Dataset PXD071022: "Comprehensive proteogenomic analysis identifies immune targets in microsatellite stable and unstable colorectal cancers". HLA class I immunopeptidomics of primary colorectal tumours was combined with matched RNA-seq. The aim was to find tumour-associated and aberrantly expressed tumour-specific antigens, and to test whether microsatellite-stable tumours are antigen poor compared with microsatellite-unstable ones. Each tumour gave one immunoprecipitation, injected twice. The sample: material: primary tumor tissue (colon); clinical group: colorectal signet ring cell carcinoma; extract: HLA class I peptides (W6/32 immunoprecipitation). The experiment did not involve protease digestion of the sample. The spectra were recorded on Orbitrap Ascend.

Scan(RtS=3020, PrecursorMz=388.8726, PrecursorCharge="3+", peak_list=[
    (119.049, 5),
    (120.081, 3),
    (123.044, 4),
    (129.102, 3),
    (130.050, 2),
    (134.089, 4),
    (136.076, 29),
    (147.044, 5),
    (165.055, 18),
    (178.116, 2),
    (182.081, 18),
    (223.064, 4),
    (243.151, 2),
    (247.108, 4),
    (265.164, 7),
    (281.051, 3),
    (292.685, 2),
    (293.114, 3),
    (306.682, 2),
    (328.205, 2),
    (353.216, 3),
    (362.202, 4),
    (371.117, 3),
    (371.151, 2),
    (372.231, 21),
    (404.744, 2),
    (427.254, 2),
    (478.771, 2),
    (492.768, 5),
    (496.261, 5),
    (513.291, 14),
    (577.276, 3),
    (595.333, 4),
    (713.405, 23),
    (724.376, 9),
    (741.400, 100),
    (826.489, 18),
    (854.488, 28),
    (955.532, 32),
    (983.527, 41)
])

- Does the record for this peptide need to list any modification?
  No modifications to list.

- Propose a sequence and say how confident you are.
  RRAEVELEY, probability 0.99

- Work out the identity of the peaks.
  136.076	Y immonium
182.081	y1
293.114	y2-H2O
306.682	b5^2+
362.202	b6-H2O^2+
496.261	b4-NH3
513.291	b4
595.333	b5-NH3
713.405	a6
724.376	b6-NH3
741.400	b6
826.489	a7
854.488	b7
955.532	a8
983.527	b8

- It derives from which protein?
  Rho GTPase-activating protein 4 (ARHGAP4, P98171), residues 55 to 63.